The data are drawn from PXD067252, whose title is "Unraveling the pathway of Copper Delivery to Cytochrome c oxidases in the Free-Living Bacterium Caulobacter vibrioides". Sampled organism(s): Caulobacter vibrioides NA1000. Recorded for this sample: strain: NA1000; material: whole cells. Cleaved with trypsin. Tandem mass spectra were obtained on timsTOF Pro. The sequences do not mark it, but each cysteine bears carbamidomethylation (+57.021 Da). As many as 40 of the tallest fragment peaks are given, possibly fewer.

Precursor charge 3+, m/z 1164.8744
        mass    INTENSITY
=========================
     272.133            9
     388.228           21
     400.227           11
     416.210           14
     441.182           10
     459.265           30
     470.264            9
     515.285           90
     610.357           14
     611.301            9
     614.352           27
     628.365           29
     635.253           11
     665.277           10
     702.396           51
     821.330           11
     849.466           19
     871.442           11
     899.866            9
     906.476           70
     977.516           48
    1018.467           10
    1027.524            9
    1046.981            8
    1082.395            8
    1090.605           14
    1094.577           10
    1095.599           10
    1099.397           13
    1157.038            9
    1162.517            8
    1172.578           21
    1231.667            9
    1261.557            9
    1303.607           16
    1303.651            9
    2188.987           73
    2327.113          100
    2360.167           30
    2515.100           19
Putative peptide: ISGSALVGGETAEMPGMYADGEYDLAGFSVGAVNR with an M+1 precursor, good
Calculated monoisotopic mass: 3490.6021 Da
Matched intensity: 51%
Bond coverage: 12 of 34
Peak identities: 272.13 -> y2-NH3; 388.23 -> y3; 416.21 -> b5; 459.27 -> y4; 610.36 -> b7-H2O; 628.37 -> b7; 702.40 -> y7; 849.47 -> y8; 871.44 -> b10; 906.48 -> y9; 977.52 -> y10; 1090.61 -> y11; 1172.58 -> b13; 1303.61 -> b14; 2188.99 -> y21; 2515.10 -> b25